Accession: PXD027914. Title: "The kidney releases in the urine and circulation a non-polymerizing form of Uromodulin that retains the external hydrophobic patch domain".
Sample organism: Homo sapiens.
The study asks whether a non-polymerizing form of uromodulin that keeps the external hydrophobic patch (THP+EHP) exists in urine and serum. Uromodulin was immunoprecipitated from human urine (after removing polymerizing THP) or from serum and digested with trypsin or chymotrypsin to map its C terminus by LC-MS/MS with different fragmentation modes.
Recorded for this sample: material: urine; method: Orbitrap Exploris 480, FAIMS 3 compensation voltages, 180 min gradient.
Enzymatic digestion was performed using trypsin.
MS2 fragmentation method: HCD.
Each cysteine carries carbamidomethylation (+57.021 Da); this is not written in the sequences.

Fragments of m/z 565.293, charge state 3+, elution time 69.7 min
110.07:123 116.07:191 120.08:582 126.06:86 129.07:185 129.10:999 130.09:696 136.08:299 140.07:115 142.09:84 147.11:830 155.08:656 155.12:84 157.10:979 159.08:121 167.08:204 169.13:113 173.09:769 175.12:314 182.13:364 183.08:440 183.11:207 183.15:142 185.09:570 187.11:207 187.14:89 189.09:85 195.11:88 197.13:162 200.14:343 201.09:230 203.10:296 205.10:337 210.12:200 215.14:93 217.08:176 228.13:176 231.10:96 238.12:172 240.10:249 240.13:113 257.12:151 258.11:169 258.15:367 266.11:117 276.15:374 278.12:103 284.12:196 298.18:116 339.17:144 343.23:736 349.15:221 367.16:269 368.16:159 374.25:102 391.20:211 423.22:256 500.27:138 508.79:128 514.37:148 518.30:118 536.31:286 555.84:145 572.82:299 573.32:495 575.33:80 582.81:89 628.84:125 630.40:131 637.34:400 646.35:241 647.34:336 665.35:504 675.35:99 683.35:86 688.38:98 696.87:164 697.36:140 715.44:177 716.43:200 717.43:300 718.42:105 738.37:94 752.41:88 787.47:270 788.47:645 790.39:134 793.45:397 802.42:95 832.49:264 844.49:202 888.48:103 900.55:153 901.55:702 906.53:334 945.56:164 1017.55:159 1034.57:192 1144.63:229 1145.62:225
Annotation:
y1	147.11
y2	276.15
y3	423.22
y4	536.31
y5	665.35
y6	793.45
y7	906.53
y8	1034.57
y10^2+	646.35
y11^2+	696.87
b2	201.09
y1-18	129.10
y1-17	130.09
y2-18	258.15
y4-18	518.30
y5-18	647.34
y8-17	1017.55
y8-18^2+	508.79
y9-18	1144.63
y9-17	1145.62
y9-18^2+	572.82
y9-17^2+	573.32
y10-18^2+	637.34
b2-18	183.08
b3-18	284.12
a2	173.09
Imm-F	120.08
Candidate peptides:
1. EATTEQQLKELFEK [99%]
Molecular formula: C74H120N18O27
Theoretical neutral mass: 1692.8570 Da
Explained intensity: 40%
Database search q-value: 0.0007
Protein: Betaine--homocysteine S-methyltransferase 1 (BHMT, Q93088)
Residues: 387-400
Order not fixed by the main ion series: E1-A2, E5-Q6
Another precursor seems to contribute: QVIASDLIIR, charge 2, m/z 564.34; its peaks: y1 175.12, b2 228.13, y4 514.37, y6 716.43, y7 787.47, y8 900.55